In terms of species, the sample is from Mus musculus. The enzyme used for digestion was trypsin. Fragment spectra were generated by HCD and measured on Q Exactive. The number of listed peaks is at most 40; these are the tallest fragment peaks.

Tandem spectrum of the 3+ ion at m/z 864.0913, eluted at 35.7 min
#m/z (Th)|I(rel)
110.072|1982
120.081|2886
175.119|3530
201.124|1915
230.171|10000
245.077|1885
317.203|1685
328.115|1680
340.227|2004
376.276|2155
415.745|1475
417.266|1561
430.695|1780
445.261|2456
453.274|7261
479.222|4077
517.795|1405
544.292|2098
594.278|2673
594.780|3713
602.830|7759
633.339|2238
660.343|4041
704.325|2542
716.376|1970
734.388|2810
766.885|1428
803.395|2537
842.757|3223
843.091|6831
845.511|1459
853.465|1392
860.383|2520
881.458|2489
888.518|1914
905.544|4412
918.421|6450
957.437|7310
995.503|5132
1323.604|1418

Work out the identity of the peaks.
120.08 is imm. F, 175.12 is y1, 230.17 is tag ion, 317.20 is b1, 328.12 is int. PDD, 340.23 is y3++, 417.27 is a2, 445.26 is b2, 453.27 is y5++, 517.80 is y6++, 633.34 is b4, 716.38 is b5-H2O, 734.39 is b5, 842.76 is precursor-CH4SO+++, 843.09 is precursor-CH4SO+++ M+1, 853.47 is a6, 881.46 is b6, 888.52 is y5-NH3, 905.54 is y5, 995.50 is b7

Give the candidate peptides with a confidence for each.
1. (tmt)-SQSTTFNPDDM(ox)SEPEFK(tmt)R	99%

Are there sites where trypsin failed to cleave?
After K17; 1 in total.

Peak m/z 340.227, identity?
The peak at m/z 340.227 is assigned to y3++, which represents the last 3 residues (FKR), charge 2+.

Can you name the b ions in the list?
b1, b2, b4, b5, b6 and b7.

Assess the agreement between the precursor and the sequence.
The theoretical m/z is 864.0880, which gives an error of +3.8 ppm.